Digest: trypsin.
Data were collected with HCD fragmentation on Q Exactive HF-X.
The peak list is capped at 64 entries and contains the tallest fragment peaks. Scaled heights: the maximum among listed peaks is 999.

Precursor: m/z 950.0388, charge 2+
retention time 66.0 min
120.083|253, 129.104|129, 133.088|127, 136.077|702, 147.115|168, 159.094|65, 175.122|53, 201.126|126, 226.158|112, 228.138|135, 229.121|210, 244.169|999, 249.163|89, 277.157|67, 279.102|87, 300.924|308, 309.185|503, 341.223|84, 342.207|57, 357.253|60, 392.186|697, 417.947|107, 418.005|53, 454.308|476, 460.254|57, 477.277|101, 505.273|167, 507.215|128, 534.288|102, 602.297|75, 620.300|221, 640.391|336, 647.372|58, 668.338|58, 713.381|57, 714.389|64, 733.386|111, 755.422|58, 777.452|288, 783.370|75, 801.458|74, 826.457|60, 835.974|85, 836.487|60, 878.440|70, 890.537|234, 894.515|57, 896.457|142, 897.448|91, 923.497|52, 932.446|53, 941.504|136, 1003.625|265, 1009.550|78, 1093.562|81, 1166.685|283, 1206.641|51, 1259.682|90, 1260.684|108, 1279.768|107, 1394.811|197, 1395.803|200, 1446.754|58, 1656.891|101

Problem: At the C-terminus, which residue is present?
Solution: Lysine (K)

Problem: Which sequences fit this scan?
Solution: LDYLDLYLIHWPLPK
Confidence: high

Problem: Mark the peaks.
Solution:
y2+	244.169
immonium Y	136.077
b3+	392.186
y4+	454.308
y5+	640.391
y6+	777.452
y9+	1166.685
y8+	1003.625
y7+	890.537
b5+	620.300
b2+	229.121
y11+ 13C	1395.803
y11+	1394.811
y1+	147.115
b4+	505.273
b7+	896.457
y1-H2O+	129.104
internal DYLD	507.215
a2+	201.126
y2-H2O+	226.158
b6+	733.386
b10+ 13C	1260.684
y10+	1279.768
internal IHWP	534.288
a4+	477.277
b10+	1259.682
internal YL-CO	249.163
internal DY	279.102
y13++	835.974
b5-H2O+	602.297
b7-H2O+	878.440
internal YL	277.157
immonium W	159.094
b11-H2O++	714.389
y3+	357.253
internal LDL	342.207

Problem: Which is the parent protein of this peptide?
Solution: Aldo/keto reductase (KII88_06155, A0AB35FZS0, Leuconostoc gelidum), residues 102 to 116 (other genes whose proteins hold it: 1).